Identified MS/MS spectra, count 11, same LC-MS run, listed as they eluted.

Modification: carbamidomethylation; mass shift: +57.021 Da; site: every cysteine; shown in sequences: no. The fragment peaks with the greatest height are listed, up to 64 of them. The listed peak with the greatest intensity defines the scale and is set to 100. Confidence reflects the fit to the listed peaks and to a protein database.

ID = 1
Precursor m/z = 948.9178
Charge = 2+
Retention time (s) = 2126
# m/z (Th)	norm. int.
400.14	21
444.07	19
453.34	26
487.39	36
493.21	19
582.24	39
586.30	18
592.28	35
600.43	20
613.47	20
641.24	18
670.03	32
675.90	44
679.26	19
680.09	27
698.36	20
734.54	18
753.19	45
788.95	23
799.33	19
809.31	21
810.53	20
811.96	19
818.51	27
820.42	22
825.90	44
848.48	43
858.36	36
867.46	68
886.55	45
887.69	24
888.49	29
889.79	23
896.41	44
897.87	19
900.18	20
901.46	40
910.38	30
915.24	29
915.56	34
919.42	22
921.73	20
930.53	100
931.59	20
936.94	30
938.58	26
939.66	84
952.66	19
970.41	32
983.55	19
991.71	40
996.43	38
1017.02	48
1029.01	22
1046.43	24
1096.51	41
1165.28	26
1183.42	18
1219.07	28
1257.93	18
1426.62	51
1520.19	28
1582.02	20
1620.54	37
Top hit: AASAAVDQSTGAGMESSGSGR
Match confidence: 90%
Species: Prymnesium parvum
Neutral mass: 1895.821 Da
Order taken from the database: A1-V6, T10-G11, G13-M14, E15-R21
Peak assignments: b6-H2O at 453.34, b7 at 586.30, y13²⁺ at 592.28, y7 at 679.26, y9 at 867.46, y10 at 938.58, precursor-H2O²⁺ at 939.66, y12 at 1096.51, y13 at 1183.42, y15 at 1426.62

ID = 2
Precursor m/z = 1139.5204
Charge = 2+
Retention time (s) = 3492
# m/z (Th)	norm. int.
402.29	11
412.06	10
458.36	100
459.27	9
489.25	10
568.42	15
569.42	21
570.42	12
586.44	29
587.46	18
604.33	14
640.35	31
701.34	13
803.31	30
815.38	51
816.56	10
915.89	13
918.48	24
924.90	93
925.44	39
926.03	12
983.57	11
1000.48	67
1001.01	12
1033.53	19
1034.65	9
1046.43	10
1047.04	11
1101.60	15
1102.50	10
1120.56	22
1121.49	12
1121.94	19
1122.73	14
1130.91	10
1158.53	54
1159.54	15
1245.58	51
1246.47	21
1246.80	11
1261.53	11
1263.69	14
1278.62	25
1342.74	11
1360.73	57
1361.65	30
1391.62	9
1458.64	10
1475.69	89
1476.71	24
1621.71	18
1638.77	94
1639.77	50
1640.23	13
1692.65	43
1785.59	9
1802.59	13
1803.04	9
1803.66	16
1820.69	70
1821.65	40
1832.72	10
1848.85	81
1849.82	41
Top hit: VSNEPIYDDSGTGQNDQPITK
Match confidence: 99%
Species: Prymnesium parvum
Neutral mass: 2277.026 Da
Order taken from the database: V1-S2, N3-E4, P5-I6, G13-Q14, P18-K21
Peak assignments: a4 at 402.29, b4-H2O at 412.06, y4 at 458.36, y4 iso1 at 459.27, y5-H2O at 568.42, y5-NH3 at 569.42, y5 at 586.44, b6 at 640.35, y6 at 701.34, b7 at 803.31, y7 at 815.38, y7 iso1 at 816.56, b8 at 918.48, y17²⁺ at 924.90, y9-NH3 at 983.57, y9 at 1000.48, b9 at 1033.53, b9 iso1 at 1034.65, y19²⁺ at 1046.43, y10 at 1101.60, b10 at 1120.56, b10 iso1 at 1121.49, y11 at 1158.53, y12 at 1245.58, y12 iso1 at 1246.47, b12-NH3 at 1261.53, b12 at 1278.62, y13-H2O at 1342.74, y13 at 1360.73, y13 iso1 at 1361.65, y14-NH3 at 1458.64, y14 at 1475.69, y14 iso1 at 1476.71, y15-NH3 at 1621.71, y15 at 1638.77, y15 iso1 at 1639.77, b16 at 1692.65, b17-NH3 at 1803.66, b17 at 1820.69, b17 iso1 at 1821.65, y17 at 1848.85, y17 iso1 at 1849.82

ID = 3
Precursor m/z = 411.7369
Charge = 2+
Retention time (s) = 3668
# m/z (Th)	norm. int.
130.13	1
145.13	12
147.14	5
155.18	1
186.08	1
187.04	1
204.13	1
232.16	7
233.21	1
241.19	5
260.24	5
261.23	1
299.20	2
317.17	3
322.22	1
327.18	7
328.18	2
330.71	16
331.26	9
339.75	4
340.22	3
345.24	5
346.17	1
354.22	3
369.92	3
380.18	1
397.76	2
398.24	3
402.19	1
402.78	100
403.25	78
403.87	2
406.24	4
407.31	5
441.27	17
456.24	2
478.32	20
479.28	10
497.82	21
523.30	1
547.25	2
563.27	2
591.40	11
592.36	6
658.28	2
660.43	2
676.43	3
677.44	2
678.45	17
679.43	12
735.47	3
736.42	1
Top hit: SGSIAFLK
Match confidence: 99%
Species: Prymnesium parvum
Neutral mass: 821.459 Da
Order taken from the database: none
Peak assignments: b2 at 145.13, y1 at 147.14, b3 at 232.16, y2 at 260.24, a4 at 317.17, b4-H2O at 327.18, y6-H2O²⁺ at 330.71, y6²⁺ at 339.75, b4 at 345.24, b5-H2O at 398.24, precursor-H2O²⁺ at 402.78, y3 at 407.31, y4 at 478.32, y5 at 591.40, y5 iso1 at 592.36, b7 at 676.43, y6 at 678.45, y7 at 735.47, y7 iso1 at 736.42

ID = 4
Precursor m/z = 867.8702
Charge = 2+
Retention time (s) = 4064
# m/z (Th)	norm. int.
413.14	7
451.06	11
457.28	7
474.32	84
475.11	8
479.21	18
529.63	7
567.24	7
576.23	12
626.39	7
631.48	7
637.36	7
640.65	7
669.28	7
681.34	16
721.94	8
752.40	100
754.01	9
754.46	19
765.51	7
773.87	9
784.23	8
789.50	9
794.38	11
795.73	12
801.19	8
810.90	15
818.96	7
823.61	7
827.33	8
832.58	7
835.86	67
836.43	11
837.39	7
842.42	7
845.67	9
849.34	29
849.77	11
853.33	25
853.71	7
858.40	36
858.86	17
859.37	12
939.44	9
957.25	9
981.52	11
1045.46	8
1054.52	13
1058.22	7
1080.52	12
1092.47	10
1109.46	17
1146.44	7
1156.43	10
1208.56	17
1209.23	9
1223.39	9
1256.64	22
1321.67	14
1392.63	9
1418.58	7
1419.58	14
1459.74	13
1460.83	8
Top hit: FPAYFQQGDM[Oxidation]ESNGK
Match confidence: 99%
Species: Prymnesium parvum
Neutral mass: 1733.726 Da
Order taken from the database: P2-A3, M10-K15
Peak assignments: b4 at 479.21, b5 at 626.39, y6 at 681.34, b6 at 754.46, y14²⁺ at 794.38, y8 at 853.33, precursor-H2O²⁺ at 858.40, b8 at 939.44, y9 at 981.52, b9 at 1054.52, y10-NH3 at 1092.47, y10 at 1109.46, y11 at 1256.64, y12 at 1419.58

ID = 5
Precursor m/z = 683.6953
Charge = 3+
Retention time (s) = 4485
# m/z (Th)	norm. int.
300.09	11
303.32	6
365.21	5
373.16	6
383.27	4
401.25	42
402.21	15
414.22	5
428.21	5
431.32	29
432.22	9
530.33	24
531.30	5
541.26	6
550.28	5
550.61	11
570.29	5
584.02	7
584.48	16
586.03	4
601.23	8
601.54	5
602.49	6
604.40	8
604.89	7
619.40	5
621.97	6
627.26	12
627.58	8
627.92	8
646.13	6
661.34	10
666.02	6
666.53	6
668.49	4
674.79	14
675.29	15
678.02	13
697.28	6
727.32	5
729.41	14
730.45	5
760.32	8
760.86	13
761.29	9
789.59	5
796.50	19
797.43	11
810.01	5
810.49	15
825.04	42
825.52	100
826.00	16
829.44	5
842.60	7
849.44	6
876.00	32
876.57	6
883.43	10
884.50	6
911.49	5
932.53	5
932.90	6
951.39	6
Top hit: AQGQSPQVSPQVLQAVQQR
Match confidence: 99%
Species: Prymnesium parvum
Neutral mass: 2048.064 Da
Order taken from the database: A1-S5, P6-Q7, P10-V12, Q18-R19
Peak assignments: y2 at 303.32, y3-NH3 at 414.22, y3 at 431.32, y3 iso1 at 432.22, y4 at 530.33, y4 iso1 at 531.30, y10²⁺ at 584.02, y5 at 601.23, b12²⁺ at 604.40, y11²⁺ at 627.26, b13²⁺ at 661.34, precursor-H2O³⁺ at 678.02, b7 at 697.28, y6 at 729.41, y6 iso1 at 730.45, b15²⁺ at 760.86, y14²⁺ at 789.59, b8 at 796.50, b8 iso1 at 797.43, b16²⁺ at 810.01, y7-NH3 at 825.52, y7 at 842.60, b9 at 883.43, b9 iso1 at 884.50

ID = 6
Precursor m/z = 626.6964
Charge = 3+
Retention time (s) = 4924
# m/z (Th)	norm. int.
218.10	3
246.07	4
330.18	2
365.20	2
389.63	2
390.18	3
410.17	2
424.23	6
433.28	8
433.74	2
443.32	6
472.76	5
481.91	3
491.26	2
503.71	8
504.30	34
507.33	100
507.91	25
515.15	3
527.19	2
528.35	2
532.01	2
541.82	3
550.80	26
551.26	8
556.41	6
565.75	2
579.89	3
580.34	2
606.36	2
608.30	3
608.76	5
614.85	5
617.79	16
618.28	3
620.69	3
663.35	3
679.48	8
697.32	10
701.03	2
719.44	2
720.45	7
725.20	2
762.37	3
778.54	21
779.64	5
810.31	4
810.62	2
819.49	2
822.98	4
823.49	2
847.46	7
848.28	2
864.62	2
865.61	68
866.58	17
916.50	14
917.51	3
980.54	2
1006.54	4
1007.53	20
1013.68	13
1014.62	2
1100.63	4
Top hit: AGLKPVLVSPPVGGQLMSK
Match confidence: 99%
Species: Prymnesium parvum
Neutral mass: 1877.067 Da
Order taken from the database: A1-L7, S18-K19
Peak assignments: y3 at 365.20, b9²⁺ at 433.28, b10²⁺ at 481.91, y10²⁺ at 507.33, y11²⁺ at 550.80, b12²⁺ at 579.89, y5 at 606.36, y6 at 663.35, b7 at 679.48, b15²⁺ at 701.03, y7 at 720.45, b8 at 778.54, b8 iso1 at 779.64, y8 at 819.49, b17²⁺ at 822.98, b9 at 865.61, y9 at 916.50, y9 iso1 at 917.51, y10 at 1013.68, y10 iso1 at 1014.62, y11 at 1100.63

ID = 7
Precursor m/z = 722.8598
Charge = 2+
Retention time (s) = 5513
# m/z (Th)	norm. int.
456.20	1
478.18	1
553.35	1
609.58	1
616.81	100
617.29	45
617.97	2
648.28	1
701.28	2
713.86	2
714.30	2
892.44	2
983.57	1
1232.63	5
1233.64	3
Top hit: VIPGWDEGIATMR
Match confidence: 90%
Species: Prymnesium parvum
Neutral mass: 1443.705 Da
Order taken from the database: V1-I2, P3-W5, D6-I9, A10-R13
Peak assignments: y4 at 478.18, b5 at 553.35, y11²⁺ at 616.81, precursor-H2O²⁺ at 713.86, y8 at 892.44, y11 at 1232.63, y11 iso1 at 1233.64

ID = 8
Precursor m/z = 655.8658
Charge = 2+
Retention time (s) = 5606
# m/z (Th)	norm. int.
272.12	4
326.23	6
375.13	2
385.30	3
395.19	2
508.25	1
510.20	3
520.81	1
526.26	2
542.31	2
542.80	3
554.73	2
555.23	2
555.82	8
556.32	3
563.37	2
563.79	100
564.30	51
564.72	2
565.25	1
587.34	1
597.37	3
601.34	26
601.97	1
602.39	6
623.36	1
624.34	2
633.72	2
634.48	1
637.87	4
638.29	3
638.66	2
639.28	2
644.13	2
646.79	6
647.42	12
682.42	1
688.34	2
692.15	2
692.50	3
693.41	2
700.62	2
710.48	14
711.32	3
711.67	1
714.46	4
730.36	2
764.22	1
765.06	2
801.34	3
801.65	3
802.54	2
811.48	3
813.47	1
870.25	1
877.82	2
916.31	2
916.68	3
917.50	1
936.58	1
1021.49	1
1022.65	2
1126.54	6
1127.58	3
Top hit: ALPLDSLPESLR
Match confidence: 99%
Species: Prymnesium parvum
Neutral mass: 1309.717 Da
Order taken from the database: A1-L2, P3-L4, P8-R12
Peak assignments: b5 at 510.20, y10²⁺ at 563.79, b6 at 597.37, y5 at 601.34, b7-H2O at 692.50, b7-H2O iso1 at 693.41, b7 at 710.48, b7 iso1 at 711.32, y6 at 714.46, y7 at 801.34, y8 at 916.68, y8 iso1 at 917.50, y10 at 1126.54, y10 iso1 at 1127.58

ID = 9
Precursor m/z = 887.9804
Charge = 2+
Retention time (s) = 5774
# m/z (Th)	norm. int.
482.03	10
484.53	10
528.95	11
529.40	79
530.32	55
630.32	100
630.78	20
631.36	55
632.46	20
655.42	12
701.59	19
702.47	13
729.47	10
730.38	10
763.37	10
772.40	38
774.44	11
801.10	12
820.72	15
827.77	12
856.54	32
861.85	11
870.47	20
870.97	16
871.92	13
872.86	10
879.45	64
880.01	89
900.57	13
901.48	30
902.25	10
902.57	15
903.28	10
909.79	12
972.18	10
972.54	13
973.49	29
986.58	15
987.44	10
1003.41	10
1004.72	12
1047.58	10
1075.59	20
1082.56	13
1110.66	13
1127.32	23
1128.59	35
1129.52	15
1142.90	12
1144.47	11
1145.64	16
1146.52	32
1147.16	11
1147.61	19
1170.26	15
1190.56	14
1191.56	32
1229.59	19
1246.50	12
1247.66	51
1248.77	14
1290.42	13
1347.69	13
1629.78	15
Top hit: TITLGVSMAEAATPTALK
Match confidence: 90%
Species: Prymnesium parvum
Neutral mass: 1773.946 Da
Order taken from the database: T1-V6, S7-M8, P14-K18
Peak assignments: y5 at 529.40, y6 at 630.32, y7 at 701.59, y8 at 772.40, b9-H2O at 856.54, precursor-H2O²⁺ at 879.45, y9 at 901.48, y10 at 972.54, b10 at 1003.41, b12 at 1145.64, y12 at 1190.56, b13 at 1246.50

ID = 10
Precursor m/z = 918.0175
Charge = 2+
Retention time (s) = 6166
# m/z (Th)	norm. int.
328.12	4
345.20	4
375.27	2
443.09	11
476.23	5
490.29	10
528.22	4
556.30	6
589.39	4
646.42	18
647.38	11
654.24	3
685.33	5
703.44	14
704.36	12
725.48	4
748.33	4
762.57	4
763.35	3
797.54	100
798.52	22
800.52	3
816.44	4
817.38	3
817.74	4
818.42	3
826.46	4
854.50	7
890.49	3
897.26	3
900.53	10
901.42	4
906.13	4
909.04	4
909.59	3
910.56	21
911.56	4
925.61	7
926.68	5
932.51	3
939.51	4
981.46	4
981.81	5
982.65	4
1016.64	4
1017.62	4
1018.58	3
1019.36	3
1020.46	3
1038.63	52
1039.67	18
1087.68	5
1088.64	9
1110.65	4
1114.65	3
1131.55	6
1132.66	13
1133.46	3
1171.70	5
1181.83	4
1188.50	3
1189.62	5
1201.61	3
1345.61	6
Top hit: LVGALEAAEALPGGGALAVR
Match confidence: 90%
Species: Prymnesium parvum
Neutral mass: 1834.020 Da
Order taken from the database: L1-A7, P12-L17, A18-R20
Peak assignments: y3 at 345.20, b8 at 725.48, y9 at 797.54, y9 iso1 at 798.52, a9 at 826.46, b9 at 854.50, precursor-H2O²⁺ at 909.04, y10 at 910.56, y10 iso1 at 911.56, b10 at 925.61, b11 at 1038.63, b11 iso1 at 1039.67, y12 at 1110.65, y13 at 1181.83

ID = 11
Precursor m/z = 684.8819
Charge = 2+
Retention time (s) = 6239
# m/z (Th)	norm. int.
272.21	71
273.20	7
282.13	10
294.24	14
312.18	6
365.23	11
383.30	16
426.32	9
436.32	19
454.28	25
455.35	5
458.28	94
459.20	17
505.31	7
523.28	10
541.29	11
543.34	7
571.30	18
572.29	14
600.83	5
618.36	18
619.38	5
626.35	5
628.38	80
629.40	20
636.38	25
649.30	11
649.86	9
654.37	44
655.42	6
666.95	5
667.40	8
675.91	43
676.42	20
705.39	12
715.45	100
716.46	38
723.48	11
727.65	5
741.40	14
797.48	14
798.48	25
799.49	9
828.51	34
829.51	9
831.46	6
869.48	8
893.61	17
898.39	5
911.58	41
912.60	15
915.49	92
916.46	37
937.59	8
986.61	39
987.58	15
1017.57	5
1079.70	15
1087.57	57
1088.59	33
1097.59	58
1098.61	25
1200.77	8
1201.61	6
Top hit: APITASLSGLWPR
Match confidence: 99%
Species: Prymnesium parvum
Neutral mass: 1367.749 Da
Order taken from the database: P12-R13
Peak assignments: y2 at 272.21, b3 at 282.13, b4-H2O at 365.23, b4 at 383.30, a5 at 426.32, b5-H2O at 436.32, b5 at 454.28, b5 iso1 at 455.35, y3 at 458.28, y3 iso1 at 459.20, b6-H2O at 523.28, b6 at 541.29, y4 at 571.30, y11²⁺ at 600.83, a7 at 626.35, y5 at 628.38, y5 iso1 at 629.40, b7-H2O at 636.38, y12²⁺ at 649.30, b7 at 654.37, b7 iso1 at 655.42, precursor-H2O²⁺ at 675.91, y6 at 715.45, y6 iso1 at 716.46, b8-H2O at 723.48, b8 at 741.40, b9 at 798.48, b9 iso1 at 799.49, y7 at 828.51, y7 iso1 at 829.51, b10-H2O at 893.61, b10 at 911.58, b10 iso1 at 912.60, y8 at 915.49, y8 iso1 at 916.46, y9 at 986.61, y9 iso1 at 987.58, b11-H2O at 1079.70, y10 at 1087.57, y10 iso1 at 1088.59, b11 at 1097.59, b11 iso1 at 1098.61, y11 at 1200.77, y11 iso1 at 1201.61

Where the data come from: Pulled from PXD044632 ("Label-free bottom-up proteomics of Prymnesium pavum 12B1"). The sample was taken from Prymnesium parvum. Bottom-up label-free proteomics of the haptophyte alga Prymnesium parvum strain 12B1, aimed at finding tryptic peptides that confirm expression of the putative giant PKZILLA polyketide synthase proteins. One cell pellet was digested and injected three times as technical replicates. Conditions of this sample: strain: 12B1; material: lyophilized cell pellet; extract: tryptic peptides (urea/SDS lysate). Enzyme used for proteolysis: trypsin. The spectra come from Orbitrap Fusion, and fragmentation was by CID. Low-resolution MS/MS; allow 0.5 m/z on fragment masses.